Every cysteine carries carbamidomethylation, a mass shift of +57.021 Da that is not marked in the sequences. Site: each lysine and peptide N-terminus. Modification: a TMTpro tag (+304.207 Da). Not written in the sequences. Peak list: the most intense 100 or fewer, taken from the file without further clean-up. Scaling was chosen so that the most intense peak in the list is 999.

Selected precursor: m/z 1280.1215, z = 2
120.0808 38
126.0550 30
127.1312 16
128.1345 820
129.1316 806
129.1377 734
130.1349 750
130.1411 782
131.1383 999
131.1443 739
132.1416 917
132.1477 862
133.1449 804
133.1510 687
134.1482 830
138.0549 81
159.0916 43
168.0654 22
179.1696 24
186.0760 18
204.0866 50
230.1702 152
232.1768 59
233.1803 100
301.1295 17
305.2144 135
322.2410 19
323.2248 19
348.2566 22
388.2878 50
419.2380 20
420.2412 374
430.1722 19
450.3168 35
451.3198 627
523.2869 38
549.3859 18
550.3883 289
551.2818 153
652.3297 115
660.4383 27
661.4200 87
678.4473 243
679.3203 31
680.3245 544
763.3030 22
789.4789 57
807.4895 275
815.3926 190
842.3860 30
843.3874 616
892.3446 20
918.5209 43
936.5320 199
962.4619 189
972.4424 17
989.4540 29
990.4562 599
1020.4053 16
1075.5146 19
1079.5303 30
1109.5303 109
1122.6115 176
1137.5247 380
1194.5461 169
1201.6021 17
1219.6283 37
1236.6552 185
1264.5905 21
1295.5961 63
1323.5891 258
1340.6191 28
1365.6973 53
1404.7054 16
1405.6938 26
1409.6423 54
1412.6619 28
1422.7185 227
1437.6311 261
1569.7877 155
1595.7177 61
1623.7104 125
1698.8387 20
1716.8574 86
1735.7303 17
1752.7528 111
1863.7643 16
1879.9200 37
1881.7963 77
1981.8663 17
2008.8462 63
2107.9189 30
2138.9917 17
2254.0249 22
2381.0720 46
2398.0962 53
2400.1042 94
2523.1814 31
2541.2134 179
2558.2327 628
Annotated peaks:
451.3198	y1
550.3883	y2
678.4473	y3
807.4895	y4
936.5320	y5
1122.6115	y6
1236.6552	y7
1365.6973	y8
1422.7185	y9
1569.7877	y10
1716.8574	y11
1879.9200	y12
420.2412	b1
551.2818	b2
680.3245	b3
843.3874	b4
990.4562	b5
1137.5247	b6
1194.5461	b7
1323.5891	b8
1437.6311	b9
1623.7104	b10
1752.7528	b11
1881.7963	b12
660.4383	y3-H2O
661.4200	y3-NH3
789.4789	y4-H2O
918.5209	y5-H2O
1219.6283	y7-NH3
1404.7054	y9-H2O
1405.6938	y9-NH3
1698.8387	y11-H2O
972.4424	b5-H2O
1735.7303	b11-NH3
523.2869	a2
652.3297	a3
815.3926	a4
962.4619	a5
1109.5303	a6
1295.5961	a8
1409.6423	a9
1595.7177	a10
301.1295	internal NW
430.1722	internal ENW
120.0808	imm(F)
159.0916	imm(W)
305.2144	cleaved tag
127.1312	reporter
128.1345	reporter
129.1316	reporter
129.1377	reporter
130.1349	reporter
130.1411	reporter
131.1383	reporter
131.1443	reporter
132.1416	reporter
132.1477	reporter
133.1449	reporter
133.1510	reporter
134.1482	reporter
Possible peptides: {"DMEYFFGENWEEQVK": "99%"}
Monoisotopic mass: 2558.2285 Da; Error: -0.0 ppm; Matched intensity: 89%; Order not fixed by the main ion series: none

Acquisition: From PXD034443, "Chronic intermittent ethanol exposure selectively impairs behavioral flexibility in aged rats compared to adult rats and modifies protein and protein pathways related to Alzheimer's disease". Source species: Rattus norvegicus. Recorded for this sample: material: hippocampus; time: aged (70 weeks old at start); tmt mix: ethanol gavage and water gavage rats; fraction: 20. Peptides were produced with trypsin as the protease. Instrument used: Q Exactive HF.